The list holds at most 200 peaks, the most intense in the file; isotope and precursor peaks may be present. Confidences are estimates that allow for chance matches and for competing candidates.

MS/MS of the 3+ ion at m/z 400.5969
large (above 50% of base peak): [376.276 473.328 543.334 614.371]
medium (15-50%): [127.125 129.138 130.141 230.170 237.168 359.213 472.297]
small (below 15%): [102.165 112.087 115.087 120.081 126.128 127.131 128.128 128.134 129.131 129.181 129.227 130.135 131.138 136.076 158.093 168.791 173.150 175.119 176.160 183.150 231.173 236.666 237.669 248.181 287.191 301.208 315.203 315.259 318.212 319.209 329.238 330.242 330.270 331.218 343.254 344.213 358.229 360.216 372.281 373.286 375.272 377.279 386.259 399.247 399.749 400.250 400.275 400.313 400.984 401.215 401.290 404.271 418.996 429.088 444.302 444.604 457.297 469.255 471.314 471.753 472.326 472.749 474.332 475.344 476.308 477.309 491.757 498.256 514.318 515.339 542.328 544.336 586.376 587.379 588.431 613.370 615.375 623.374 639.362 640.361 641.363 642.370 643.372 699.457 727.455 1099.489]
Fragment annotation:
mz,ion
376.276,y1 +K[+229.1629]
473.328,y2 +P
237.168,y2^2+
359.213,b1 +[+229.1629]-E
472.297,b2 +L
543.334,b3 +A
614.371,b4 +A
727.455,b5 +L
331.218,a1
444.302,a2
515.339,a3
586.376,a4
699.457,a5
230.170,whole tag
126.128,reporter ion
127.125,reporter ion
127.131,reporter ion
128.128,reporter ion
128.134,reporter ion
129.131,reporter ion
129.138,reporter ion
130.135,reporter ion
130.141,reporter ion
131.138,reporter ion
231.173,whole tag M+1
237.669,y2^2+ M+1
360.216,b1 M+1
377.279,y1 M+1
474.332,y2 M+1
544.336,b3 M+1
587.379,a4 M+1
615.375,b4 M+1
Proposed sequence: [+229.1629]-ELAALPK[+229.1629], probability 0.95
Modified residues: a TMT 6/10/11-plex tag on the N-terminus and a TMT 6/10/11-plex tag on K7; Calculated monoisotopic mass: 1198.7691 Da; Explained intensity: 81%; Cleavages seen: 6 of 6; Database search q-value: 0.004; Protein's organism: Rattus norvegicus; Order not shown by the fragments: none

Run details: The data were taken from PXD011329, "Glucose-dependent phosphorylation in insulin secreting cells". Organism(s): Rattus norvegicus. Experimental condition: strain: INS-1E; material: cell lysate; medium: Krebs-Ringer bicarbonate HEPES buffer; multiplexed conditions: high glucose 16.7 mM and low glucose 2.5 mM at 5, 30 and 60 min. Digested with trypsin. The data come from LTQ Orbitrap Elite.